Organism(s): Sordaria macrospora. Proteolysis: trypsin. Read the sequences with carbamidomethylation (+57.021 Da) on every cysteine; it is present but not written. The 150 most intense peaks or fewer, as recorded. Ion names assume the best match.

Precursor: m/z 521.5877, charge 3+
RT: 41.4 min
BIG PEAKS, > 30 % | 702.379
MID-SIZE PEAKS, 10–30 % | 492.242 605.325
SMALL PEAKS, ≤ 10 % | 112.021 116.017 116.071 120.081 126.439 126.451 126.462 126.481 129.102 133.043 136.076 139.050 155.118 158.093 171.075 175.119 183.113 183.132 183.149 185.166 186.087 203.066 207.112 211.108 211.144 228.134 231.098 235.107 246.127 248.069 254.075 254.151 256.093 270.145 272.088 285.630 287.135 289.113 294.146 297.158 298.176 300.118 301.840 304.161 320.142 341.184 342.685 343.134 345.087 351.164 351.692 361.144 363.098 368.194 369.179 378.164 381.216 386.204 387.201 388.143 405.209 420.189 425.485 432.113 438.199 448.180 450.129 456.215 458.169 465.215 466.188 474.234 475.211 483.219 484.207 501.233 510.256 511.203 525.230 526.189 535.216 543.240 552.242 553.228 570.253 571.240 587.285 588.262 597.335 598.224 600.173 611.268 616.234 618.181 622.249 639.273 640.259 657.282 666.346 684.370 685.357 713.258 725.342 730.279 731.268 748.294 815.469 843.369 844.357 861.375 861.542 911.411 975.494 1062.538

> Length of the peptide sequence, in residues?
14 residues.

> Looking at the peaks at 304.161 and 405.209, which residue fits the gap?
The peaks are 101.048 apart, matching threonine (T) with residue mass 101.048.

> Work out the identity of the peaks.
* 175.12 = y1
* 304.16 = y2
* 405.21 = y3
* 492.24 = y4
* 605.33 = y5
* 702.38 = y6
* 351.69 = y6^2+
* 815.47 = y7
* 975.49 = y8
* 725.34 = y13^2+
* 228.13 = b2
* 386.20 = b4
* 501.23 = b5
* 588.26 = b6
* 748.29 = b7
* 861.38 = b8
* 158.09 = y1-NH3
* 287.14 = y2-NH3
* 387.20 = y3-H2O
* 474.23 = y4-H2O
* 475.21 = y4-NH3
* 684.37 = y6-H2O
* 685.36 = y6-NH3
* 342.69 = y6-H2O^2+
* 211.11 = b2-NH3
* 368.19 = b4-H2O
* 369.18 = b4-NH3
* 483.22 = b5-H2O
* 484.21 = b5-NH3
* 570.25 = b6-H2O
* 571.24 = b6-NH3
* 730.28 = b7-H2O
* 731.27 = b7-NH3
* 843.37 = b8-H2O
* 844.36 = b8-NH3
* 183.15 = int LP-CO
* 186.09 = int NA
* 203.07 = int SD
* 211.14 = int LP
* 231.10 = int TE
* 248.07 = int SC
* 298.18 = int PLS
* 345.09 = int DSC-H2O
* 363.10 = int DSC
* 388.14 = int NASD
* 450.13 = int SDSC
* 133.04 = Imm-C(cam)

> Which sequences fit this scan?
- LNASDSCLPLSTER | 99%

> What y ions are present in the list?
y1, y2, y3, y4, y5, y6, y7, y8 and y13.